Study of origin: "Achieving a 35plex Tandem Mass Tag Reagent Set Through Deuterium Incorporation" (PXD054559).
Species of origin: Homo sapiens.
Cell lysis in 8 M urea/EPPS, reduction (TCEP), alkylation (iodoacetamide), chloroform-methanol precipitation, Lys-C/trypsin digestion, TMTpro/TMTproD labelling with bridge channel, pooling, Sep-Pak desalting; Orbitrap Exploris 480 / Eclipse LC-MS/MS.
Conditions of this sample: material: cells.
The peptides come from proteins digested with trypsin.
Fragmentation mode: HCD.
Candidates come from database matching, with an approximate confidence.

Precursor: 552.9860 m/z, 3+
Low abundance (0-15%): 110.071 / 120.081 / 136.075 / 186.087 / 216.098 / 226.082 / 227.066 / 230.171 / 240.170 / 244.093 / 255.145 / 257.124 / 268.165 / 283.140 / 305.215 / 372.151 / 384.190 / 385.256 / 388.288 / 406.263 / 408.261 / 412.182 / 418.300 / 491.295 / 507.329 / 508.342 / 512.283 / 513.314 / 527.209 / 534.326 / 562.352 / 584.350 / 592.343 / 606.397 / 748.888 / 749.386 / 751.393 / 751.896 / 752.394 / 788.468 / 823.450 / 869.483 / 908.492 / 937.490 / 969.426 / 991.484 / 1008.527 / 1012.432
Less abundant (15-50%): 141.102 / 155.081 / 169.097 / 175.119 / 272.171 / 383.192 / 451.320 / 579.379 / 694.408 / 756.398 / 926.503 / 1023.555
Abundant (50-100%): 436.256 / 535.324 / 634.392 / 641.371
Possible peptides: {"(+304.21)-MVVPGLDGAQIPR": 0.99}
Intensity explained: 70%
Cleavages seen: 12 of 12
Protein match: Fatty acid synthase (FASN, P49327)
Position in protein: 1159-1171
Organism: Homo sapiens
Measured neutral mass: 1655.936 Da
Explained peaks: 175.119 -> y1, 272.171 -> y2, 385.256 -> y3, 513.314 -> y4, 584.350 -> y5, 641.371 -> y6, 756.398 -> y7, 869.483 -> y8, 926.503 -> y9, 1023.555 -> y10, 512.283 -> y10^2, 436.256 -> b1, 535.324 -> b2, 634.392 -> b3, 788.468 -> b5, 255.145 -> y2-NH3, 908.492 -> y9-H2O, 408.261 -> a1, 507.329 -> a2, 606.397 -> a3, 155.081 -> internal PG, 244.093 -> internal DGA, 257.124 -> internal GAQ, 268.165 -> internal PGL, 372.151 -> internal DGAQ, 383.192 -> internal PGLD, 305.215 -> intact tag